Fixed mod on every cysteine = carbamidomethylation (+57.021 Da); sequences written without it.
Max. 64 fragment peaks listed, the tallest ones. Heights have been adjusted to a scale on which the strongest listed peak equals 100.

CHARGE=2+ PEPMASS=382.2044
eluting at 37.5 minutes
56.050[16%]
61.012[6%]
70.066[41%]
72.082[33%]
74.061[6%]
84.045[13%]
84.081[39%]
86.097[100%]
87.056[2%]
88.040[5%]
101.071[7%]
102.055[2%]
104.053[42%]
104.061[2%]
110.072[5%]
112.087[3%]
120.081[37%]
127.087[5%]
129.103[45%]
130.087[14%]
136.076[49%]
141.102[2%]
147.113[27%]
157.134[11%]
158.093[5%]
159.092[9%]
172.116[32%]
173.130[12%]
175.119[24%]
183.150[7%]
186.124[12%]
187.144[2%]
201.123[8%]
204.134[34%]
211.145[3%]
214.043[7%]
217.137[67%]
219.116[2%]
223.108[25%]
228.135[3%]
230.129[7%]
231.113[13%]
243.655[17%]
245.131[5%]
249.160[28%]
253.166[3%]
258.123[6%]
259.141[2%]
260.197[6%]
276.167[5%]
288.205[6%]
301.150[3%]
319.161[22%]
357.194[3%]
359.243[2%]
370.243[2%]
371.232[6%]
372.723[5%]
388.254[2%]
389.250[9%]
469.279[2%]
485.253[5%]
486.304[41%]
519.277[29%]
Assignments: y1 +K = 147.113, y2 +G = 204.134, y3 +D = 319.161, y5 +SI = 519.277, b2 +MI = 245.131, y1-H2O = 129.103, y1-NH3 = 130.087, y2-H2O = 186.124, y3-H2O = 301.150, a2 = 217.137, immonium K-NH3 = 84.081, immonium L/I = 86.097, immonium D = 88.040, immonium M = 104.053
Candidates, best first:
1. MISIDGK | 90%
Modified residues: none
Protein: Ras-related protein Rab-2A (DPMN_170240, A0A9D4ICP7)
Position in protein: 47-53
Residues whose order the peaks leave open: M1-I2, S3-I4

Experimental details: Biological source: Dreissena polymorpha. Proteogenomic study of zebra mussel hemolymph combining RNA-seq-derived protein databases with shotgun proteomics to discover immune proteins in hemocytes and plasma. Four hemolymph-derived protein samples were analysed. Peptides were generated by digestion with trypsin. Instrument | Q Exactive.